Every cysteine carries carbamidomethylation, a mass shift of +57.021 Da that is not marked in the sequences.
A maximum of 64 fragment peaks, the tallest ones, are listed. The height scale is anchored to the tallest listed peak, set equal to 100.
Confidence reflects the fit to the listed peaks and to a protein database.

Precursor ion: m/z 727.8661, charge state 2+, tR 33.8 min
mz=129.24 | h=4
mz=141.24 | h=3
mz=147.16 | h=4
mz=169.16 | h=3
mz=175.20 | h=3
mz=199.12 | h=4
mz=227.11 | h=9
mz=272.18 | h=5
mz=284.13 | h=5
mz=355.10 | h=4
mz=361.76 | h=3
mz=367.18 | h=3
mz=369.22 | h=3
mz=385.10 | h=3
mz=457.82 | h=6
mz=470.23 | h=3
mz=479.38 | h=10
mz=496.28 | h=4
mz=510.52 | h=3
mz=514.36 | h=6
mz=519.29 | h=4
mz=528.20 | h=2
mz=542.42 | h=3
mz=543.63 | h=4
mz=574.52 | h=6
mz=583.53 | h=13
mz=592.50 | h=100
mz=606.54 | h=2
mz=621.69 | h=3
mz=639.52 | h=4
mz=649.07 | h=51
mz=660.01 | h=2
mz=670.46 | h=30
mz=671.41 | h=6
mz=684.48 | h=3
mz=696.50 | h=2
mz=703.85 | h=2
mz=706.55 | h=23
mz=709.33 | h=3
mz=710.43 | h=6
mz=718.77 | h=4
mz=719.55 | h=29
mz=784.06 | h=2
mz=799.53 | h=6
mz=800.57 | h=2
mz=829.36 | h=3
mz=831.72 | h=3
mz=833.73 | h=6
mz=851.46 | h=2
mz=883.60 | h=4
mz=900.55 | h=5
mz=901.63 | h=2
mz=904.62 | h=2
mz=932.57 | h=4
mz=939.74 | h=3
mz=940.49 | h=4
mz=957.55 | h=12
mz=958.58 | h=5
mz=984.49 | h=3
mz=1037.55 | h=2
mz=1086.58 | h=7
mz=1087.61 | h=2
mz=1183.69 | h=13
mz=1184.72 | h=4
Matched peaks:
y1	147.16
y7	670.46
y8	799.53
y9	900.55
y10	957.55
y10++	479.38
y11	1086.58
y12	1183.69
y12++	592.50
y13++	649.07
b2	272.18
b3	369.22
y1-H2O	129.24
y9-NH3	883.60
y10-NH3	940.49
y12-H2O++	583.53
a4	470.23
y7 isotope	671.41
y8 isotope	800.57
y9 isotope	901.63
y10 isotope	958.58
y11 isotope	1087.61
y12 isotope	1184.72
Putative IDs: {"(carb)-DLPEGTEPGRGGVK": "moderate, 80%", "something else": "very weak, 20%"}
Measured neutral mass: 1453.718 Da

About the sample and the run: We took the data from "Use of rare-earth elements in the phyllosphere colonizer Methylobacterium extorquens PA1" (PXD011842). Sample species: Methylorubrum extorquens PA1. Experimental condition: strain: PA1; material: bacterial cells. Digestion of the proteins employed trypsin. Instrument: Orbitrap Fusion, HCD. Fragment m/z values are accurate only to about 0.5.